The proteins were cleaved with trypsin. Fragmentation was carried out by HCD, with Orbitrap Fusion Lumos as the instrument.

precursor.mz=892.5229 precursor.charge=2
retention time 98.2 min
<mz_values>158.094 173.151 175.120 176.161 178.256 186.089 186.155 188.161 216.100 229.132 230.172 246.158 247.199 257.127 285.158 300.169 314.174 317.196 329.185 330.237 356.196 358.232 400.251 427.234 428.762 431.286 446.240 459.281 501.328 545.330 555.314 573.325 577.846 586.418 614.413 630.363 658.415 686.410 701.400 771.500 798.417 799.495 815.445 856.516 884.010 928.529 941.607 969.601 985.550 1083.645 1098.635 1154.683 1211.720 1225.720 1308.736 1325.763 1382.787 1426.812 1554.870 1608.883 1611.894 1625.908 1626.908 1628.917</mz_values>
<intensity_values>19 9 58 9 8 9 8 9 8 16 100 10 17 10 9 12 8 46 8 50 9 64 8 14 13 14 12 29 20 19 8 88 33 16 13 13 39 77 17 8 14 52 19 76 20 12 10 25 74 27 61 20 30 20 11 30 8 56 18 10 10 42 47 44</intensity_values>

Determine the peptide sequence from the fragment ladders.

The precursor has m/z 892.5229 and charge 2+, which gives a neutral mass of 1783.031 Da.

y fragments, read from the C-terminus, starting with one water and one proton (19.018):
y1 175.120: +156.102 = R
y2 246.158: +71.038 = A
y3 317.196: +71.038 = A
y4 446.240: +129.044 = E
y6 630.363: +184.123 = a gap (could be A + L/I, in either order)
y7 701.400: +71.037 = A
y8 815.445: +114.045 = N
y9 928.529: +113.084 = L/I
y10 985.550: +57.021 = G
y11 1098.635: +113.085 = L/I
y12 1211.720: +113.085 = L/I
y13 1325.763: +114.043 = N
y14 1426.812: +101.049 = T
Intact peptide (MH+) less the final y ion: 357.23 = Q with the terminal +229.16

b ions in order from the N-terminus, measured from a proton (1.007):
b1 358.232: +357.225 = Q with the terminal +229.16
b2 459.281: +101.049 = T
b3 573.325: +114.044 = N
b4 686.410: +113.085 = L/I
b5 799.495: +113.085 = L/I
b6 856.516: +57.021 = G
b7 969.601: +113.085 = L/I
b8 1083.645: +114.044 = N
b9 1154.683: +71.038 = A
b10 1225.720: +71.037 = A

Given the precursor mass, the b ion at 1225.720 and the y ion at 446.240 break bonds that are 113.09 apart: L/I

matched_peptide = (tmt)-QTNLLGLNAAIEAAR; calculated_mass = 1783.015 Da. The mass differences alone cannot distinguish L from I.

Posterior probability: 99%
What each peak is: tag ion = 230.17, b(3)+ = 573.33, b(4)+ = 686.41, b(6)+ = 856.52, y(10)+ = 985.55, b(1)+ = 358.23, y(11)+ = 1098.64, y(1)+ = 175.12, y(14)+ = 1426.81, b(5)+ = 799.50, a(1)+ = 330.24, y(3)+ = 317.20, a(4)+ = 658.42, y(12)+ = 1211.72, y(13)+ = 1325.76, b(2)+ = 459.28, b(8)+ = 1083.65, b(7)+ = 969.60, parent-NH3++ = 884.01, b(10)+ = 1225.72, b(9)+ = 1154.68, y(1)-NH3+ = 158.09, y(8)+ = 815.45, a(3)+ = 545.33, y(7)+ = 701.40, y(2)-NH3+ = 229.13, y(8)-NH3+ = 798.42, a(2)+ = 431.29, y(6)+ = 630.36, y(9)+ = 928.53, y(3)-NH3+ = 300.17, y(4)+ = 446.24, y(13)-NH3+ = 1308.74, a(7)+ = 941.61, y(2)+ = 246.16, internal-NAA = 257.13, internal-GLN = 285.16, internal-GLNA = 356.20, internal-NA = 186.09, a(5)+ = 771.50, b(3)-H2O+ = 555.31, internal-TN = 216.10, internal-TNL = 329.19, internal-AIE = 314.17